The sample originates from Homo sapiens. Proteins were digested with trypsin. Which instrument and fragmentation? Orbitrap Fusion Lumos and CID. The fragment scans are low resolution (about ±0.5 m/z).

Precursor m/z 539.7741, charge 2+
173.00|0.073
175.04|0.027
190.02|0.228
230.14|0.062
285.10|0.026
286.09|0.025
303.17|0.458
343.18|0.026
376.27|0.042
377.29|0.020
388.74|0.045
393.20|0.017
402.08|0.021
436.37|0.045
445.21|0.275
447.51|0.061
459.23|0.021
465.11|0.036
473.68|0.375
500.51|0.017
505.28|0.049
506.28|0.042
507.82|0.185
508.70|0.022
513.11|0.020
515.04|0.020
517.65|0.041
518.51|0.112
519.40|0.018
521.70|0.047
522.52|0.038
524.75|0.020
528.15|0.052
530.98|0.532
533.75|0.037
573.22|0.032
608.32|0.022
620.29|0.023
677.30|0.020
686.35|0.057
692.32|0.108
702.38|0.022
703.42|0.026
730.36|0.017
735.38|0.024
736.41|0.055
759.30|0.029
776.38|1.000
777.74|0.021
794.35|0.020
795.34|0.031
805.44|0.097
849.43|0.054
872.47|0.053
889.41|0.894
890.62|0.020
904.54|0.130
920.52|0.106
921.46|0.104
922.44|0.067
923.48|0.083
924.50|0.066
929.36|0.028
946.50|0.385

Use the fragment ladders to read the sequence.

Precursor neutral mass is 1077.534 Da (m/z 539.7741, charge state 2+).

y-ion ladder, read starting at the C-terminus, from H2O plus a proton (19.018):
y2 190.02: +171.00 = a gap, perhaps G + N
y3 303.17: +113.15 = L/I
y 459.23: +156.06 = a gap, perhaps R, or G + V
y 573.22: +113.99 = N
y 702.38: +129.16 = E
Difference between MH+ and the last y ion: 376.16 = a mass that would fit F, or M(+15.99), after taking off the terminal +229.16

b ladder from the N-terminus, baseline proton = 1.007:
b2 506.28: +505.27 = a gap, perhaps E + F, or E + M(+15.99), or L/I + Y, after taking off the terminal +229.16
b3 620.29: +114.01 = N
b4 677.30: +57.01 = G
b5 776.38: +99.08 = V
b6 889.41: +113.03 = L/I
b7 946.50: +57.09 = G
From the final b ion to the full peptide (MH+, water subtracted): 114.03 = N

What the steps support is [376.16]ENGVLGN; they leave the rest open. Leu and Ile weigh the same, so both are written L.

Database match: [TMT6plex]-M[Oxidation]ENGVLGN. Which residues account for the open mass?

Gap 376.16 -> [TMT6plex]-M[Oxidation] (376.198)
Calculated mass 1077.533 Da; observed 1077.534 Da.

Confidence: 0.99
What each peak is:
b5 776.38
b6 889.41
precursor-H2O++ 530.98
y3 303.17
b7 946.50
y2 190.02
y2-NH3 173.00
b6-NH3 872.47
b2 506.28
y6 573.22
b5-NH3 759.30
y3-H2O 285.10
b3 620.29
y7 702.38
y5 459.23
b4 677.30